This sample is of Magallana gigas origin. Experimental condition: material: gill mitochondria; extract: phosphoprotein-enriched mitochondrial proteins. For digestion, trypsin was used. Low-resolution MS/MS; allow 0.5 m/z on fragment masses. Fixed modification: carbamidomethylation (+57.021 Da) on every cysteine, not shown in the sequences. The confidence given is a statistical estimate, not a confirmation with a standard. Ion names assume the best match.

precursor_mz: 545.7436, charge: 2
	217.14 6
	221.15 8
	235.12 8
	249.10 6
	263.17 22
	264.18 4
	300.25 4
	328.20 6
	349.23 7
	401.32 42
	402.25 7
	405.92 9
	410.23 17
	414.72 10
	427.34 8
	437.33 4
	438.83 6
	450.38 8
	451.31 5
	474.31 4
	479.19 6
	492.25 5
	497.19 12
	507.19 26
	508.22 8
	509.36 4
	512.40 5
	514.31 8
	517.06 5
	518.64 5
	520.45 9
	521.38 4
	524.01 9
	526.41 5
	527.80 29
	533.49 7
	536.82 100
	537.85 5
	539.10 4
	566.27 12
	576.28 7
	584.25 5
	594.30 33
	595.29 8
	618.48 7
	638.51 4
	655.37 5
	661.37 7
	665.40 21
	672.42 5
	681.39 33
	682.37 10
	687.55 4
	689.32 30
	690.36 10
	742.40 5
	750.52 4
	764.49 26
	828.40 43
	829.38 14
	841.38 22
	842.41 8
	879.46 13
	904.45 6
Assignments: 235.12 (a2); 263.17 (b2); 349.23 (y3); 405.92 (y8-H2O(2+)); 410.23 (b3); 414.72 (y8(2+)); 450.38 (y4); 479.19 (b4-H2O); 497.19 (b4); 507.19 (y5); 508.22 (y5 M+1); 536.82 (prec-H2O(2+)); 566.27 (b5-H2O); 576.28 (y6-H2O); 584.25 (b5); 594.30 (y6); 595.29 (y6 M+1); 681.39 (y7); 682.37 (y7 M+1); 742.40 (b7); 828.40 (y8); 829.38 (b8)
Putative peptide: FDFSSGTSSR
Conf.: 0.99
Mods: none
Elemental formula: C46H67N13O18
Theoretical neutral mass: 1089.4727 Da
Mass error: -0.1 ppm